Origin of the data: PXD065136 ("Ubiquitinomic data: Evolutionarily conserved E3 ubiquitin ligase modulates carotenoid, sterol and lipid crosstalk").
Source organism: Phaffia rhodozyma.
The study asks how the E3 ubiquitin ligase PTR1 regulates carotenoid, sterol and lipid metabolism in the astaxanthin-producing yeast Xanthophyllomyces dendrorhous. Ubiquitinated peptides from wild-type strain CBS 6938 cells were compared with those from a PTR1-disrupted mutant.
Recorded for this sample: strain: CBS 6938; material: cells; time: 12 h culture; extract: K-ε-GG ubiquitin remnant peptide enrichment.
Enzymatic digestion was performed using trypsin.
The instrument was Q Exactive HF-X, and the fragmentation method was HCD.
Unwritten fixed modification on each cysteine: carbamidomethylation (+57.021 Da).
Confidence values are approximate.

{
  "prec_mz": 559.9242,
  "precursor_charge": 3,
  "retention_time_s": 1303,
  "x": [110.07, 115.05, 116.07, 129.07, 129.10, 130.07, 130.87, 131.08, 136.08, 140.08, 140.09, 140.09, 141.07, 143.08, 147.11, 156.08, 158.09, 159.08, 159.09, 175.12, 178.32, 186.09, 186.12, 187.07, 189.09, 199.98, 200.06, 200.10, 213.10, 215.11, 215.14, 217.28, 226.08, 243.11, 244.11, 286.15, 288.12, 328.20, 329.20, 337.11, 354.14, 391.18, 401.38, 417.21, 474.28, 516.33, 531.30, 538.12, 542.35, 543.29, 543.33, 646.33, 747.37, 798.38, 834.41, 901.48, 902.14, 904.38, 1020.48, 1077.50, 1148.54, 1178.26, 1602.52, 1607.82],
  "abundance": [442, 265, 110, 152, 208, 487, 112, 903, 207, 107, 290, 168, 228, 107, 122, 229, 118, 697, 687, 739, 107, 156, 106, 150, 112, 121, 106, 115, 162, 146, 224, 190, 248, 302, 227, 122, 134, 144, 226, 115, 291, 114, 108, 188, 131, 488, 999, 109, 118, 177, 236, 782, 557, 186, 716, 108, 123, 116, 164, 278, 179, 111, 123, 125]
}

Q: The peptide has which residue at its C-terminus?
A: Arginine, R.

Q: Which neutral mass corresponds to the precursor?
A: (m/z − 1.00728) × 3 = 1676.751 Da.

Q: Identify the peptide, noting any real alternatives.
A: SAENQAGWSTDGGK[GG]R
Estimated confidence: firm

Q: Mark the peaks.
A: 115.05 [internal GG] | 129.07 [internal AG] | 131.08 [a2] | 141.07 [b2-H2O] | 158.09 [y1-NH3] | 159.08 [b2] | 159.09 [imm(W)] | 175.12 [y1] | 189.09 [internal ST] | 200.10 [internal QA] | 215.11 [internal NQ-CO] | 243.11 [internal NQ] | 244.11 [internal GW] | 288.12 [b3] | 474.28 [y3] | 531.30 [y4] | 646.33 [y5] | 747.37 [y6] | 834.41 [y7] | 1020.48 [y8] | 1077.50 [y9] | 1148.54 [y10]

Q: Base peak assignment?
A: For m/z 531.30, the assignment is y4: the last 4 residues (GGKR), charge 1+.

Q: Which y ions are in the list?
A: y1, y3, y4, y5, y6, y7, y8, y9 and y10.

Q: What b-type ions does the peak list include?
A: b2 and b3.

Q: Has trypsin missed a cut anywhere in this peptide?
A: No missed sites.